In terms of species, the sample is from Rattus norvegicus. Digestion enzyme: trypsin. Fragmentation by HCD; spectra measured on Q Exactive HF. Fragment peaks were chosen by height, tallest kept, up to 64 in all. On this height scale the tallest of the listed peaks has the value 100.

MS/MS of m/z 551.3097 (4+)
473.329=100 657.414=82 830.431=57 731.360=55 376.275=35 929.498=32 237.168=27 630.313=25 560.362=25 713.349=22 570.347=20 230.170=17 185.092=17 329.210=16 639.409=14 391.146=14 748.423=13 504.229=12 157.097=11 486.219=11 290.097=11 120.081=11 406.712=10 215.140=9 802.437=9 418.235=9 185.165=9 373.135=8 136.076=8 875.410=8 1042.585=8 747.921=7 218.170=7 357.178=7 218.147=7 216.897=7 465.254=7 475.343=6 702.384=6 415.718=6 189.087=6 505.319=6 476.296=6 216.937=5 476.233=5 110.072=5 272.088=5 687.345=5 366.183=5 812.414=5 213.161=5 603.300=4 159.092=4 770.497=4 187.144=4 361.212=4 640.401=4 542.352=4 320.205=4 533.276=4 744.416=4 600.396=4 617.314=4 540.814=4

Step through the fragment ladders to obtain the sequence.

Since the precursor at m/z 551.3097 has charge 4+, its neutral mass is 2201.210 Da.

Take water plus a proton (19.018) as the start and read the y series from the C-terminus:
y1 376.275: +357.257 = K(+229.16)
y2 473.329: +97.054 = P
y3 560.362: +87.033 = S
y4 657.414: +97.052 = P
y5 770.497: +113.083 = L/I
Going from the last y ion to the whole peptide (MH+): 1431.72 = unidentified residues

Here is the b series, read from the N-terminus and starting from a proton (1.007):
b1 361.212: +360.205 = M with the terminal +229.16
b2 418.235: +57.023 = G
b4 630.313: +212.078 = a mass that would fit D + P
b5 731.360: +101.047 = T
b6 830.431: +99.071 = V
b7 929.498: +99.067 = V
b8 1042.585: +113.087 = L/I

The complement of y 770.497 lies 390.14 from b 1042.585: unidentified residues

Reading, N- to C-terminus: (+229.16)-MG[212.078]TVVL[390.14]LPSPK(+229.16) (unresolved stretches are given as masses). L is written for L/I.

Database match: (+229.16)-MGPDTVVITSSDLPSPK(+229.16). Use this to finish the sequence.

PD weighs 212.080, for the gap of 212.078.
TSSD weighs 390.139, for the gap of 390.14.
Calculated mass 2201.202 Da; observed 2201.210 Da.

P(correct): 99%
Annotated peaks:
ion	m/z
internal PS-CO	157.10
internal PS	185.09
internal VI-CO	185.17
internal IT-CO	187.14
internal TS	189.09
internal VI	213.16
internal IT	215.14
tag ion	230.17
y2++	237.17
internal SSD-H2O	272.09
internal SSD	290.10
y4-H2O++	320.21
y4++	329.21
b1	361.21
y1	376.28
internal TSSD	391.15
b2	418.24
y2	473.33
y3-H2O	542.35
y3	560.36
b4	630.31
y4-H2O	639.41
y4	657.41
b5-H2O	713.35
b5	731.36
y5	770.50
a6	802.44
b6-H2O	812.41
b6	830.43
b7	929.50
b8	1042.59